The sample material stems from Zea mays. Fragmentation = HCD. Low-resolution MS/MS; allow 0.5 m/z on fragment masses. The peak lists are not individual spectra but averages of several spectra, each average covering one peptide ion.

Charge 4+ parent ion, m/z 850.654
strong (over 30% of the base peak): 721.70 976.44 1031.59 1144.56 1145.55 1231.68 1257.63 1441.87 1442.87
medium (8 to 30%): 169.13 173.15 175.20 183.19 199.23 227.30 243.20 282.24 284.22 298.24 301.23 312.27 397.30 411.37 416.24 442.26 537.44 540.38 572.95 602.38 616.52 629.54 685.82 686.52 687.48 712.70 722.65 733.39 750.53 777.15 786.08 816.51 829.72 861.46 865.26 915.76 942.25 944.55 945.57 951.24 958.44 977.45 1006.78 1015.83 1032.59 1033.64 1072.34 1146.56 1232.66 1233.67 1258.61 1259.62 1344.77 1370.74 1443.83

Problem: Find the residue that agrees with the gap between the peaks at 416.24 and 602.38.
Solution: For a gap of 186.14, the match is tryptophan (W), with residue mass 186.08.

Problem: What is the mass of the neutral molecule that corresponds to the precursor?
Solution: 3398.587 Da, the result of (m/z minus 1.00728) times 4.

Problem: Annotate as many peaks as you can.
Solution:
y1 +R	175.20
y2 +H	312.27
y3 +V	411.37
y4 +E	540.38
y5 +F	687.48
y6 +E	816.51
y7 +Q	944.55
y8 +S	1031.59
y10 +SL	1231.68
y10++	616.52
y11 +L	1344.77
y12 +P	1441.87
y12++	721.70
y14++ +SE	829.72
y15++ +A	865.26
y17++ +AT	951.24
y18++ +E	1015.83
y19++ +L	1072.34
b2 +YH	301.23
b3 +D	416.24
b4 +W	602.38
b5 +M	733.39
b6 +Q	861.46
b7 +D	976.44
b8++ +P	537.44
b9 +A	1144.56
b10 +L	1257.63
b10++	629.54
b11 +L	1370.74
b11++	685.82
b12++ +E	750.53
y17-H2O++	942.25
y18-H2O++	1006.78
b7-H2O	958.44
b9++ or y9++	572.95
b13++ or y13++	786.08
y16++ or b16++	915.76
y7 13C	945.57
b7 13C	977.45
y8 13C	1032.59
b9 13C	1145.55
y10 13C	1232.66
b10 13C	1258.61
y12 13C	1442.87

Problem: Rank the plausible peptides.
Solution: YHDWMQDPALLEATASEPLSLSQEFEVHR
Assignment confidence: 0.99

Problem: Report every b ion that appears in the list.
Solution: b2, b3, b4, b5, b6, b7, b8, b9, b10, b11 and b12.

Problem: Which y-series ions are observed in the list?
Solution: y1, y2, y3, y4, y5, y6, y7, y8, y10, y11, y12, y14, y15, y17, y18 and y19.

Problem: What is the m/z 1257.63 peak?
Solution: The identity of the m/z 1257.63 peak is b10: the first 10 residues (YHDWMQDPAL), charge 1+.